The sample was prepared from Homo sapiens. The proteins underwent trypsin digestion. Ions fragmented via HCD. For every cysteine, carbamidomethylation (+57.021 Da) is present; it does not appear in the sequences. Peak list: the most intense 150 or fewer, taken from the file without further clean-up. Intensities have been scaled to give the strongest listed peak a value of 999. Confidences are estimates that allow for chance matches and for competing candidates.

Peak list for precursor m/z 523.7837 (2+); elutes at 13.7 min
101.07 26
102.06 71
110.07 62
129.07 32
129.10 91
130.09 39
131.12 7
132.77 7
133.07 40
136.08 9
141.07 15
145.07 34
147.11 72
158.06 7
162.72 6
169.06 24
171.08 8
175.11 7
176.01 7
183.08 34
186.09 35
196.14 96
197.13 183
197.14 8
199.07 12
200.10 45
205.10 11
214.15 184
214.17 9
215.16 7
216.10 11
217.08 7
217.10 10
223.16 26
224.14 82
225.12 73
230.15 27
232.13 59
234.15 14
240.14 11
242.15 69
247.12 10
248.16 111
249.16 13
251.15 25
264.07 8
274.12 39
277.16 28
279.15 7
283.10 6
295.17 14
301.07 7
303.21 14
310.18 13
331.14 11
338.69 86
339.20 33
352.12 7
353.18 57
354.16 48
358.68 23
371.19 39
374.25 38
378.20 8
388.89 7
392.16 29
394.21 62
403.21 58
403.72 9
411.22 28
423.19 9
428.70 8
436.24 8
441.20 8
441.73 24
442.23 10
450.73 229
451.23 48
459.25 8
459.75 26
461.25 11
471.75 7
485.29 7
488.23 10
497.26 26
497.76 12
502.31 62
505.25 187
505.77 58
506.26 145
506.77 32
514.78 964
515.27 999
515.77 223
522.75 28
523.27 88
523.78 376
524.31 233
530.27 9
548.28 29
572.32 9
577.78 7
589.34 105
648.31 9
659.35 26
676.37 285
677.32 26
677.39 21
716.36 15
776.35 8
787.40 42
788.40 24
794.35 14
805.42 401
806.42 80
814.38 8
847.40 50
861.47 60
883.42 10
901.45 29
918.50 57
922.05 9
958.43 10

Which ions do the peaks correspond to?
515.27 parent-17^2+ | 514.78 parent-18^2+ | 805.42 y7 | 523.78 parent^2+ | 676.37 y6 | 450.73 b8^2+ | 515.77 parent-17^2+ iso1 | 214.15 a2 | 589.34 y5 | 129.10 y1-18 | 338.69 y6^2+ | 224.14 b2-18 | 806.42 y7 iso1 | 225.12 b2-17 | 147.11 y1 | 102.06 Imm-E | 242.15 b2 | 394.21 y7-18^2+ | 502.31 y4 | 403.21 y7^2+ | 918.50 y8 | 353.18 b3-18 | 354.16 b3-17 | 451.23 b8^2+ iso1 | 200.10 int QA | 787.40 y7-18 | 371.19 b3 | 130.09 y1-17 | 374.25 y3 | 459.75 y8^2+ | 101.07 a1 | 659.35 y6-17 | 441.73 b8-18^2+ | 788.40 y7-18 iso1 | 303.21 y2 | 295.17 y5^2+ | 199.07 int ES-18 | 216.10 int SQ | 442.23 b8-18^2+ iso1 | 883.42 b8-17 | 403.72 y7^2+ iso1 | 572.32 y5-17 | 441.20 b4-17 | 215.16 a2 iso1 | 485.29 y4-17 | 217.08 int ES

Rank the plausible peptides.
1) QLESSQARK, probability 99%

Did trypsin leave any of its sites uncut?
The peptide has 1, after R8.